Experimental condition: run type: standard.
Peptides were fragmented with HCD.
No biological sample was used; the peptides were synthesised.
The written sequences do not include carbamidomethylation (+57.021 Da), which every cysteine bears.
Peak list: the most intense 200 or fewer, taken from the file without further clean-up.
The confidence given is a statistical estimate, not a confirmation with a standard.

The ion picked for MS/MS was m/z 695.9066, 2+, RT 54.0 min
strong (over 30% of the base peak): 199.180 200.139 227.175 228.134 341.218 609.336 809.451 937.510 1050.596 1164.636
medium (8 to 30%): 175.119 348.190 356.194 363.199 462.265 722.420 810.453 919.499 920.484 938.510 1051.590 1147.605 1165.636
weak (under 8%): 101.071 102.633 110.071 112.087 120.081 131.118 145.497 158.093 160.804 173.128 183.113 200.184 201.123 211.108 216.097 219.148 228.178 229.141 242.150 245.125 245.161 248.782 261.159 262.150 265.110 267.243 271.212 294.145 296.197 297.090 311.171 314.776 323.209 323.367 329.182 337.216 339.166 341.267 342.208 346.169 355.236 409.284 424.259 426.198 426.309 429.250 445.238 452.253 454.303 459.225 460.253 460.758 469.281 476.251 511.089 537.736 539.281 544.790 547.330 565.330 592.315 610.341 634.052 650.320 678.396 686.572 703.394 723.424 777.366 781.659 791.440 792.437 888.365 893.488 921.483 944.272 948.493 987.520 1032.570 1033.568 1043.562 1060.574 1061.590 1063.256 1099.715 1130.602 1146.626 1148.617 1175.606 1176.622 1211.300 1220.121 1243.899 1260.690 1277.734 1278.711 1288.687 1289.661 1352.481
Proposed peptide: LLNLQSLFVTSR
Match confidence: high, 99%
Could also be: n/a
Formula: C63H107N17O18 | Theoretical neutral mass: 1389.7980 Da | Explained intensity: 86% | Bond coverage: 11 of 11 | Neutral mass: 1389.799 Da | Residues whose order the peaks leave open: none
Annotated peaks: 101.071 Q immonium; 112.087 R-NH3 immonium; 120.081 F immonium; 158.093 y1-NH3; 173.128 internal SL-CO; 175.119 y1; 183.113 internal SL-H2O; 199.180 a2; 200.139 internal LN-CO; 200.184 a2 M+1; 201.123 internal SL; 216.097 internal QS; 227.175 b2; 228.134 internal LN; 228.178 b2 M+1; 242.150 internal LQ; 245.125 y2-NH3; 261.159 internal LF; 262.150 y2; 311.171 internal LQS-H2O; 323.209 b3-H2O; 329.182 internal LQS; 341.218 b3; 346.169 y3-NH3; 348.190 internal SLF; 356.194 internal NLQ; 363.199 y3; 426.309 a4; 445.238 y4-NH3; 454.303 b4; 460.253 y8-H2O++; 460.758 y8-H2O++ M+1; 462.265 y4; 476.251 internal QSLF; 565.330 b5-NH3; 592.315 y5-NH3; 609.336 y5; 610.341 y5 M+1; 722.420 y6; 723.424 y6 M+1; 791.440 y7-H2O; 792.437 y7-H2O M+1; 809.451 y7; 810.453 y7 M+1; 919.499 y8-H2O; 920.484 y8-NH3; 921.483 y8-NH3 M+1; 937.510 y8; 938.510 y8 M+1; 1050.596 y9; 1051.590 y9 M+1; 1146.626 y10-H2O; 1147.605 y10-NH3; 1148.617 y10-NH3 M+1; 1164.636 y10; 1165.636 y10 M+1; 1260.690 y11-NH3; 1277.734 y11